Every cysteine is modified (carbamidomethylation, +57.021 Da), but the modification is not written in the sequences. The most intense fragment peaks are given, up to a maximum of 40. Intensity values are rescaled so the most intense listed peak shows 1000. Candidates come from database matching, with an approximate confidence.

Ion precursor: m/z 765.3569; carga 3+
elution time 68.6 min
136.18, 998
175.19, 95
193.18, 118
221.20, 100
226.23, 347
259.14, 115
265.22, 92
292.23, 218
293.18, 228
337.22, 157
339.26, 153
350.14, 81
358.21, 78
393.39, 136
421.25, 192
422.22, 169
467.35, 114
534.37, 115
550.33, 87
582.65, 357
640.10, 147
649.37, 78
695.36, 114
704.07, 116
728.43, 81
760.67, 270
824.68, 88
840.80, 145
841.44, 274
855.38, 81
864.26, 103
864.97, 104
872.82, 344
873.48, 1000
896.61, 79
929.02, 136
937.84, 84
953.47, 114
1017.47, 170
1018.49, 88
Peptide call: AGYEEPQLQNFGSSHDIM[+15.9949]VR
Reliability: secure, 99%
Formula: C98H148N28O34S | Calculated monoisotopic mass: 2293.0433 Da | Explained intensity: 60% | Backbone bonds with an ion: 11 of 19 | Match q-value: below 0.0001 | Order taken from the database: A1-Y3, N10-F11, G12-S13, S14-H15, I17-V19
Identified fragments: {"immonium Y": 136.18, "y1": 175.19, "b3": 292.23, "y3 or b4": 421.25, "y4": 534.37, "b5 or y14^3": 550.33, "y15^3 or y10^2": 582.65, "y11^2": 640.10, "y5": 649.37, "y12^2": 704.07, "y13^2": 760.67, "y14^2": 824.68, "y7-18": 855.38, "y15^2": 872.82, "y7": 873.48, "y16^2 or b17^2": 937.84, "y9": 1017.47, "y9 iso1": 1018.49}

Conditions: The sample was obtained from Salmonella phage SPN3US. The proteins underwent trypsin digestion. Acquisition was done on Orbitrap Fusion Lumos. MS2 resolution: low (0.5 m/z tolerance).